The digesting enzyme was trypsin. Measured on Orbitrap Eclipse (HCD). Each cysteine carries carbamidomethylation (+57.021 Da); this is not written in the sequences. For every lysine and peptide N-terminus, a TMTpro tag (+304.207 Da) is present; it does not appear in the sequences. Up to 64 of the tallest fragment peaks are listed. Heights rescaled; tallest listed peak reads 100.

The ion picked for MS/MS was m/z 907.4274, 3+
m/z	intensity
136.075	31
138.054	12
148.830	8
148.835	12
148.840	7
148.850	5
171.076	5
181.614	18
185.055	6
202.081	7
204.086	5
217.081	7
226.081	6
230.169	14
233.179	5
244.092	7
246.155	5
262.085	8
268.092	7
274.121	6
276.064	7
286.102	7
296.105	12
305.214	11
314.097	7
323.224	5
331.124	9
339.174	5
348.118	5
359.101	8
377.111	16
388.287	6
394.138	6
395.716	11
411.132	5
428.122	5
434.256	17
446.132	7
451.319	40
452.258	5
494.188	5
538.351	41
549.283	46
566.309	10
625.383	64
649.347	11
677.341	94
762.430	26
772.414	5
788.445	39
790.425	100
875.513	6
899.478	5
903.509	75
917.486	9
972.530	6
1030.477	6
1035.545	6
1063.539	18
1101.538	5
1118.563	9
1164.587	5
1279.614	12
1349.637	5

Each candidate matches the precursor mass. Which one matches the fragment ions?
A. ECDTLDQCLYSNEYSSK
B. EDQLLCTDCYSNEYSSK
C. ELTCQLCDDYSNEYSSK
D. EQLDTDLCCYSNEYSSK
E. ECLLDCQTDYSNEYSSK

Best fit: B
The number of matched b and y ions is 7 for A, 14 for B, 7 for C, 9 for D and 7 for E.

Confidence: firm, 99%
Identified fragments: 451.319 (y1), 538.351 (y2), 625.383 (y3), 788.445 (y4), 917.486 (y5), 1118.563 (y7), 434.256 (b1), 549.283 (b2), 677.341 (b3), 790.425 (b4), 903.509 (b5), 1063.539 (b6), 1164.587 (b7), 1279.614 (b8), 899.478 (y5-H2O), 1101.538 (y7-NH3), 772.414 (b4-H2O), 649.347 (a3), 762.430 (a4), 875.513 (a5), 1035.545 (a6), 202.081 (int SN), 217.081 (int TD), 244.092 (int DQ), 262.085 (int CT), 274.121 (int LC), 276.064 (int DC), 331.124 (int SNE), 359.101 (int CTD-H2O), 377.111 (int CTD), 411.132 (int CYS), 494.188 (int YSNE), 136.075 (immonium Y), 305.214 (cleaved tag)